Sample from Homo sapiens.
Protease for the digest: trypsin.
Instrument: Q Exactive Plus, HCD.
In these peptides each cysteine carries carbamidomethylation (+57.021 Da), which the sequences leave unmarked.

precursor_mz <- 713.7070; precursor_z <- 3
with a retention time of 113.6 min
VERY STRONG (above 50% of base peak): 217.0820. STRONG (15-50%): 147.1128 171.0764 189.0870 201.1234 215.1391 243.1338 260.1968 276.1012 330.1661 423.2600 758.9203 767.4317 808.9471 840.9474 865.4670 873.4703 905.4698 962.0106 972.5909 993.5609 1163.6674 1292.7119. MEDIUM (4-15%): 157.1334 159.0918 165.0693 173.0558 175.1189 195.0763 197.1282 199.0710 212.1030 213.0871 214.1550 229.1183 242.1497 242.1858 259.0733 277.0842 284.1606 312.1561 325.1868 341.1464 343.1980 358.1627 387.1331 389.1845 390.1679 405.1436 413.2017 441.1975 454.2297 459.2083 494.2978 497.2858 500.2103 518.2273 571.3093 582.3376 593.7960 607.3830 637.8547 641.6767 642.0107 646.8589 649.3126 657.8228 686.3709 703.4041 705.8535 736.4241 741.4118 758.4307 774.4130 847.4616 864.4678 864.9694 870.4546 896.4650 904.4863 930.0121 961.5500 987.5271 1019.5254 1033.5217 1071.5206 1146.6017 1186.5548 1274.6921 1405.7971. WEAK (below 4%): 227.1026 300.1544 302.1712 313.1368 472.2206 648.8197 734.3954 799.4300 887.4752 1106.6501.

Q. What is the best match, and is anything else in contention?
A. TDLEM[Oxidation]QIEGLKEELAYLK
Probability correct: 0.99

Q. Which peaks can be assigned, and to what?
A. y_1 at 147.11 | y_2 at 260.20 | y_3 at 423.26 | y_4 at 494.30 | y_5 at 607.38 | y_6 at 736.42 | y_7 at 865.47 | y_8 at 993.56 | y_8²⁺ at 497.29 | y_9 at 1106.65 | y_10 at 1163.67 | y_10²⁺ at 582.34 | y_11 at 1292.71 | y_11²⁺ at 646.86 | y_12 at 1405.80 | y_12²⁺ at 703.40 | y_13²⁺ at 767.43 | y_14²⁺ at 840.95 | y_15²⁺ at 905.47 | y_16²⁺ at 962.01 | y_16³⁺ at 641.68 | y_17²⁺ at 1019.53 | b_2 at 217.08 | b_3 at 330.17 | b_4 at 459.21 | y_2-H2O at 242.19 | y_7-H2O at 847.46 | y_11-H2O at 1274.69 | y_11-H2O²⁺ at 637.85 | y_13-H2O²⁺ at 758.43 | y_13-NH3²⁺ at 758.92 | y_14-CH4SO²⁺ at 808.95 | y_15-CH4SO²⁺ at 873.47 | y_15-H2O²⁺ at 896.47 | y_16-CH4SO²⁺ at 930.01 | y_17-CH4SO²⁺ at 987.53 | b_2-H2O at 199.07 | b_3-H2O at 312.16 | b_4-H2O at 441.20 | a_2 at 189.09 | a_3 at 302.17 | internal DL-CO at 201.12 | internal QI-CO at 214.16 | internal LE-CO at 215.14 | internal DL at 229.12 | internal QI at 242.15 | internal LE at 243.13 | internal EM[Oxidation]-H2O at 259.07 | internal M[Oxidation]Q at 276.10 | internal EM[Oxidation] at 277.08 | internal IEG at 300.15 | internal DLE at 358.16 | internal EM[Oxidation]Q-H2O at 387.13 | internal M[Oxidation]QI at 389.18 | internal LEM[Oxidation] at 390.17 | internal EM[Oxidation]Q at 405.14 | internal LEM[Oxidation]Q at 518.23 | y_16³⁺ isotope at 642.01